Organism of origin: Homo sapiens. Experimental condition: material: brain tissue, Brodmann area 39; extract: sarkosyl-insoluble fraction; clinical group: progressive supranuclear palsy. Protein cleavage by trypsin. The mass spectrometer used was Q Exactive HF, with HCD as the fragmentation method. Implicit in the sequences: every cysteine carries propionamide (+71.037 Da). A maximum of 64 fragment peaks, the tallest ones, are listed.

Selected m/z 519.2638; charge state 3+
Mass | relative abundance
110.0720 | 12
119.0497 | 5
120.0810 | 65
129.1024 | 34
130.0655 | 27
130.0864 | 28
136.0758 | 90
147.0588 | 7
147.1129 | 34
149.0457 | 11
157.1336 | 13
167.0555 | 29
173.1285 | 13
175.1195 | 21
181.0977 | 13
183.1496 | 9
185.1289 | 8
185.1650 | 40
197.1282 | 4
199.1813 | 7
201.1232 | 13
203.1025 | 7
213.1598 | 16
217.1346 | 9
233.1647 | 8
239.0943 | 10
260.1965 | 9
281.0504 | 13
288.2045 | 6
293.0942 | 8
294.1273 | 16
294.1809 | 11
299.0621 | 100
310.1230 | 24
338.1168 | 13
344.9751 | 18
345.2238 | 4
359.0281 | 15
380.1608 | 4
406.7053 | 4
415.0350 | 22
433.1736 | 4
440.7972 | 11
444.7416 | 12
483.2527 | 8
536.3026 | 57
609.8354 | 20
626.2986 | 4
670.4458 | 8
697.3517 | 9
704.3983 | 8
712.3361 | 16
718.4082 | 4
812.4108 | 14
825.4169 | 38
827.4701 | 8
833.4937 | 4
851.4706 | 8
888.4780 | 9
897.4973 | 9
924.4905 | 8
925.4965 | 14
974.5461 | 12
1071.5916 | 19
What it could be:
* YCFPFGRPEGALK - confident, 99%
Mods: only the fixed ones; Calculated monoisotopic mass: 1554.7653 Da; Precursor error: +2.7 ppm; Explained intensity: 37%; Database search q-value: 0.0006; Order not shown by the fragments: Y1-C2, G6-A11
Fragment ions:
120.0810  immonium F
129.1024  y(1)-H2O+
130.0864  y(1)-NH3+
136.0758  immonium Y
147.1129  y(1)+
260.1965  y(2)+
310.1230  a(2)+
338.1168  b(2)+
536.3026  y(10)++
609.8354  y(11)++
827.4701  y(8)+
974.5461  y(9)+
1071.5916  y(10)+